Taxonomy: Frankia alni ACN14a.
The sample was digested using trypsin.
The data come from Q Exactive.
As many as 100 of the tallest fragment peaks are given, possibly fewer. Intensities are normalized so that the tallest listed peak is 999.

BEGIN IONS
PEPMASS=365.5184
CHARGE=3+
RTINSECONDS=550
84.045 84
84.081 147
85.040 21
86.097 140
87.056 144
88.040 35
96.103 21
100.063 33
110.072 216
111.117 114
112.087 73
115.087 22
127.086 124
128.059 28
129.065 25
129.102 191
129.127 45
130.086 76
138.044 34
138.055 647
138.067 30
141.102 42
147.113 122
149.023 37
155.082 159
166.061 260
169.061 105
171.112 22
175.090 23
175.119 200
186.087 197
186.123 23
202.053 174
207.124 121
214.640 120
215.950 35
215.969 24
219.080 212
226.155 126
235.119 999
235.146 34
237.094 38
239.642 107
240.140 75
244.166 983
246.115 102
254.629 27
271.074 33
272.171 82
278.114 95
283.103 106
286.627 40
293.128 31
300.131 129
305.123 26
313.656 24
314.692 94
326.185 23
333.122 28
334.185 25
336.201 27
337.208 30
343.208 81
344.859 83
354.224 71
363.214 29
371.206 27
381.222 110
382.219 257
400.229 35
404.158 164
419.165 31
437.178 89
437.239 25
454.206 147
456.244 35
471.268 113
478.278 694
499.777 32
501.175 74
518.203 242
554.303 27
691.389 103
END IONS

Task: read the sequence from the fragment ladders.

For the precursor at m/z 365.5184 in charge state 3+, the neutral mass is 1093.533 Da.

y ladder, starting at 19.018 for water plus a proton, read from the C-terminus:
y1 147.113: +128.095 = K
y2 244.166: +97.053 = P
y3 381.222: +137.056 = H
y4 478.278: +97.056 = P
y6 691.389: +213.111 = perhaps G + R, or N + V (order unknown)
From the final y ion to the full peptide (MH+): 403.15 = an open gap

The b ions, taken from the N-terminus, build up from a proton (1.007):
b2 219.080: +218.073 = perhaps A + M(+15.99), or M + S (order unknown)
b4 404.158: +185.078 = perhaps A + N, or G + Q (order unknown)
b5 518.203: +114.045 = N

Joining the ladders at b 518.203 and y 478.278: 99.07 = V

From these steps alone: (218.073 Da)(185.078 Da)NVPHPK.

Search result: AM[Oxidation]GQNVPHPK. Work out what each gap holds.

218.073: AM[Oxidation], 218.073 by calculation
185.078: GQ, 185.080 by calculation
Whole peptide: calculated 1093.534 Da, measured 1093.533.

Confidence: secure, 99%
Peak annotations:
y1: 147.11
y2: 244.17
y3: 381.22
y4: 478.28
y4^2: 239.64
y6: 691.39
b2: 219.08
b4: 404.16
b5: 518.20
y1-18: 129.10
y1-17: 130.09
y2-18: 226.16
y3-18: 363.21
b2-64: 155.08
b5-64: 454.21
b5-17: 501.18
int. GQN: 300.13
int. M[Oxidation]GQ: 333.12
int. VPH: 334.19
imm Q-17: 84.05
imm K-17: 84.08
imm N: 87.06
imm H: 110.07